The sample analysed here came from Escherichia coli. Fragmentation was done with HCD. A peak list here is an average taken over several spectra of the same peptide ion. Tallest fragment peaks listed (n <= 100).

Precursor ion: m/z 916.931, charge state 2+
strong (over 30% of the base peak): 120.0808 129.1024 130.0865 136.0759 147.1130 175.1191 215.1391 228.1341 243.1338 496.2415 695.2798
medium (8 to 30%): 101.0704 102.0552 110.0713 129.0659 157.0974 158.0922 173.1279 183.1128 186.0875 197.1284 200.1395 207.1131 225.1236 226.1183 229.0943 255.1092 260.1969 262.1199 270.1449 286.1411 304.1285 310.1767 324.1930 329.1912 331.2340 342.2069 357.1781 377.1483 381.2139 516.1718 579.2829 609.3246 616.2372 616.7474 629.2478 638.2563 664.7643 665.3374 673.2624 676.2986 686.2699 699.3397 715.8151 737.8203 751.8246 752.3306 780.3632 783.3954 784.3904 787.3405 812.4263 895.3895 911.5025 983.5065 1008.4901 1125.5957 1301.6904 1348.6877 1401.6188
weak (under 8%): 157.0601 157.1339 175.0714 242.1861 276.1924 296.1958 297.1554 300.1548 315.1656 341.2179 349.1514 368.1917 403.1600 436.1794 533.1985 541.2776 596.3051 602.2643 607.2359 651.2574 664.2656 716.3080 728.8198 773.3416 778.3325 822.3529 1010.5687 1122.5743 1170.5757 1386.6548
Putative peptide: SSFNN[+0.9840]IN[+0.9840]ASISSIN[+0.9840]AYK
Confidence in the match: 85%
Alternative assignments: SSFN[+0.9840]NIN[+0.9840]ASISSIN[+0.9840]AYK [10%]
The site of the modification is ambiguous.
Chemical formula: C79H121N19O31; Explained intensity: 30%; Organism: Escherichia coli
Assignments, assuming the first: 120.0808 immonium F, 129.1024 y1-H2O, 130.0865 y1-NH3, 136.0759 immonium Y, 147.1130 y1, 157.0601 b2-H2O, 175.0714 b2, 300.1548 IN[+0.9840]A internal, 304.1285 b3-H2O, 310.1767 y2, 349.1514 SFN internal, 377.1483 FNN[+0.9840] internal, 381.2139 y3, 436.1794 b4, 496.2415 y4, 533.1985 b5-H2O, 609.3246 y5, 699.3397 y13^2+, 783.3954 y7, 983.5065 y9